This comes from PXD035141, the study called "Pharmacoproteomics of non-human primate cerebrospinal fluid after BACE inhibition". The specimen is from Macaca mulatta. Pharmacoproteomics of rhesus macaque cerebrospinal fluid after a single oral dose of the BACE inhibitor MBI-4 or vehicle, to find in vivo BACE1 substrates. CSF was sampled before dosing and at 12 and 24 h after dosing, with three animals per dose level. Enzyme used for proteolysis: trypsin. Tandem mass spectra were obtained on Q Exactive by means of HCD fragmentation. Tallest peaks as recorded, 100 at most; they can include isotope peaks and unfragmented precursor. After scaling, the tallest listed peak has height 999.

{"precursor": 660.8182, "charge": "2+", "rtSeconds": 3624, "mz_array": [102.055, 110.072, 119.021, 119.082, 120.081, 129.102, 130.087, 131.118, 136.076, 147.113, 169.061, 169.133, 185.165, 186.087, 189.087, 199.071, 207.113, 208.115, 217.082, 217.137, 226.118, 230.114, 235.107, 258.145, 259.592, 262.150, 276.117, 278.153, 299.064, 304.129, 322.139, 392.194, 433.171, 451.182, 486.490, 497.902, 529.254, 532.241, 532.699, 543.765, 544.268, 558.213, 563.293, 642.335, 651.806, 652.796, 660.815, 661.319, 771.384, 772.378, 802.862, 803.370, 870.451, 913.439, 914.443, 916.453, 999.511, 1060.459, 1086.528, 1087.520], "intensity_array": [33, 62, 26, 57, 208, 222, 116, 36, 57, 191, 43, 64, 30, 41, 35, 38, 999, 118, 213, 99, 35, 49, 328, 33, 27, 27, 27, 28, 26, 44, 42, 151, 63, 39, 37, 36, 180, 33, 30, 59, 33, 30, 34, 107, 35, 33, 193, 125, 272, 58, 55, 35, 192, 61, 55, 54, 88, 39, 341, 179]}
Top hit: SFSEVELHNMK 0.99
Precursor error: +2.9 ppm
Intensity explained: 75%
Backbone bonds with an ion: 9 of 10
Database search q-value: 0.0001
Precursor neutral mass: 1319.622 Da
Order not shown by the fragments: S1-F2
Ion assignments: 102.055 is Imm-E, 110.072 is Imm-H, 120.081 is Imm-F, 129.102 is y1-H2O+, 130.087 is y1-NH3+, 147.113 is y1+, 189.087 is int(SE-CO), 199.071 is int(SE-H2O), 207.113 is a2+, 208.115 is a2+ iso1, 217.082 is int(SE), 235.107 is b2+, 278.153 is y2+, 304.129 is b3-H2O+, 322.139 is b3+, 392.194 is y3+, 433.171 is b4-H2O+, 451.182 is b4+, 529.254 is y4+, 532.241 is b5-H2O+, 543.765 is y9++, 544.268 is y9++ iso1, 642.335 is y5+, 651.806 is parent-H2O++, 660.815 is parent++, 661.319 is parent++ iso1, 771.384 is y6+, 870.451 is y7+, 1086.528 is y9+